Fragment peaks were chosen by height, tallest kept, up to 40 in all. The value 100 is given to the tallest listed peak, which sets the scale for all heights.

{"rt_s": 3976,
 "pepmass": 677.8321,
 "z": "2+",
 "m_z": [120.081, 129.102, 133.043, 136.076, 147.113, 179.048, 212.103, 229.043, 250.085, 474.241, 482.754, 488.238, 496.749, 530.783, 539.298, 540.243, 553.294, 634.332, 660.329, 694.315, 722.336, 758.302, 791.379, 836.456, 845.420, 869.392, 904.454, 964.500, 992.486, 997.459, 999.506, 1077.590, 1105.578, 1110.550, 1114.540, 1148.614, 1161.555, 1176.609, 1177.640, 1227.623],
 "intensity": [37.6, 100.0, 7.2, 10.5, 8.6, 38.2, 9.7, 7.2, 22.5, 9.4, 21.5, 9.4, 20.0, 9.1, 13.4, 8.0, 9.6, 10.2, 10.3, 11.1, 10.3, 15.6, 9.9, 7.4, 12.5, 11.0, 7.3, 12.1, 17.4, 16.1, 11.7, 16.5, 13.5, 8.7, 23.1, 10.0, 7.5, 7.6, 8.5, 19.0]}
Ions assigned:
* 179.05 = y1 +C(cam)
* 250.09 = y2 +A
* 634.33 = b5
* 845.42 = b7 +PN
* 992.49 = b8 +F
* 496.75 = b8++
* 1105.58 = b9 +L
* 553.29 = b9++
* 1176.61 = b10 +A
* 488.24 = b8-NH3++
* 964.50 = a8
* 1148.61 = a10
* 120.08 = imm(F)
* 133.04 = imm(C(cam))
First choice: KRDSFPNFLAC(cam)
ID confidence: 99%
Also possible: nothing close
Modified residues: carbamidomethylation on C11; Chemical formula: C60H91N17O17S; Monoisotopic mass: 1353.6500 Da; Bonds covered: 5 of 10; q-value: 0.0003; Protein's organism: Homo sapiens; Precursor neutral mass: 1353.650 Da; Order not shown by the fragments: K1-F5, P6-N7
Apparently also in the isolation window: KLDYSDFQIVK/2 at m/z 678.36, with y1 147.11, b6 722.34, b8 997.46, y8 999.51, b9 1110.55, y9 1114.54, y10 1227.62

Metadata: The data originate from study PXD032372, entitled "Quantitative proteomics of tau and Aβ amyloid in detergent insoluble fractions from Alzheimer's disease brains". The origin of the sample is Homo sapiens. Sarkosyl-insoluble pellets from frontal cortex of Alzheimer's disease brains were analysed by quantitative proteomics to measure amyloid-beta and tau peptides and their modifications. All runs are from AD brains; there is no control group. Experimental condition: material: frontal cortex; clinical group: Alzheimer's disease. Digest: Lys-N. Setup: Orbitrap Eclipse, HCD.